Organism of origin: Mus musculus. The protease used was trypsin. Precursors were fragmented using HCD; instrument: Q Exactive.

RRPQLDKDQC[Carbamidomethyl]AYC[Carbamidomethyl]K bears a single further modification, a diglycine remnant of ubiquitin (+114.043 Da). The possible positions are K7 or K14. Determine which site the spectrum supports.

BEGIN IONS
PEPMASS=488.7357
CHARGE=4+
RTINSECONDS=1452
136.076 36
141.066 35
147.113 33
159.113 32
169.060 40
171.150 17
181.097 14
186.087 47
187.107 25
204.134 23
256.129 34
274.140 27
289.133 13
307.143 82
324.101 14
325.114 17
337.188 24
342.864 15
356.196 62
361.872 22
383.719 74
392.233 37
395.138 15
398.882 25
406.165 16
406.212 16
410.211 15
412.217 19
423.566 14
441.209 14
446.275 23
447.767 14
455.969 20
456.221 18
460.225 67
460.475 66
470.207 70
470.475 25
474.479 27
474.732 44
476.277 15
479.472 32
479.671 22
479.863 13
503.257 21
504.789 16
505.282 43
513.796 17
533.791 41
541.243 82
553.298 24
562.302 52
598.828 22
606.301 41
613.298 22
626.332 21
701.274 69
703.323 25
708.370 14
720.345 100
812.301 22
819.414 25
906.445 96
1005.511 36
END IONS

The observation of y2 at 307.143, y3 at 470.207 and y4 at 541.243 is consistent with K7 and inconsistent with K14. So it is K7: RRPQLDK[GG]DQC[Carbamidomethyl]AYC[Carbamidomethyl]K.

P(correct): 99%
Peak assignments:
  541.243 y4
  307.143 y2
  383.719 b6 2+
  470.207 y3
  701.274 y5
  562.302 b8 2+
  136.076 immonium Y
  147.113 y1
  553.298 b8-H2O 2+
  812.301 y6-NH3
  626.332 b9 2+
  504.789 b7 2+
  395.138 internal-C[Carbamidomethyl]AY
  289.133 y2-H2O